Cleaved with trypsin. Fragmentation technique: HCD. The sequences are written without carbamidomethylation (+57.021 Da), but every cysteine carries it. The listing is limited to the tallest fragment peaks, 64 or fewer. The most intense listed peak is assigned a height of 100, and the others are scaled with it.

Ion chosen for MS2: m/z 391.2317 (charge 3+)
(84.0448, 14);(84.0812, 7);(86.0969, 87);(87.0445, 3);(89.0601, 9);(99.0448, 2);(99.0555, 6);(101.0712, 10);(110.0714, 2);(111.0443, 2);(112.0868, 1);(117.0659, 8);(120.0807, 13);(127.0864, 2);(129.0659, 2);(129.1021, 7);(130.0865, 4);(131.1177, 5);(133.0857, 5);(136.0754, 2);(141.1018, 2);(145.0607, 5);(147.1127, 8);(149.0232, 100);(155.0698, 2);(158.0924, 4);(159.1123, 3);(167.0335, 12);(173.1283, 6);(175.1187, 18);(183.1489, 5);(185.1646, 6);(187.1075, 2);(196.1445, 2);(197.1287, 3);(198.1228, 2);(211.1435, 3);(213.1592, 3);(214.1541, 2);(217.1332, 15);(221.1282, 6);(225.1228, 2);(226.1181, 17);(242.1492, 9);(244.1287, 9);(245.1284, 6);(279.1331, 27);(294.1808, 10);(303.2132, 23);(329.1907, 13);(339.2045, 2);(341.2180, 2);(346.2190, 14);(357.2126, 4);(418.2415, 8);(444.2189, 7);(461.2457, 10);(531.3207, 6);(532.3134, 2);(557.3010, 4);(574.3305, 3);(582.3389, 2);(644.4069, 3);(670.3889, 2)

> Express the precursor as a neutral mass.
1170.673 Da, the result of (m/z minus 1.00728) times 3.

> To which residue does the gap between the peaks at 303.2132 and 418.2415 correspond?
A residue mass of 115.0269, that of aspartate (D), matches the observed gap of 115.0283.

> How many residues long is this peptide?
Length: 10 residues.

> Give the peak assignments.
86.0969 is imm. L/I; 303.2132 is y2; 84.0448 is imm. Q-NH3; 101.0712 is a1; 242.1492 is b2; 418.2415 is y3; 147.1127 is y1; 84.0812 is imm. K-NH3; 129.1021 is y1-H2O; 357.2126 is LDK internal; 557.3010 is y5-NH3; 130.0865 is y1-NH3; 574.3305 is y5; 214.1541 is a2; 225.1228 is b2-NH3; 670.3889 is y6-NH3; 112.0868 is imm. R-NH3

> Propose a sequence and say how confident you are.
{"QLDKLGVDRK": 0.99}

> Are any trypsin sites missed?
Missed after K4 and R9; count 2.

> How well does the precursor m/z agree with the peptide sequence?
m/z calculated: 391.2313. Resulting error: +1.0 ppm.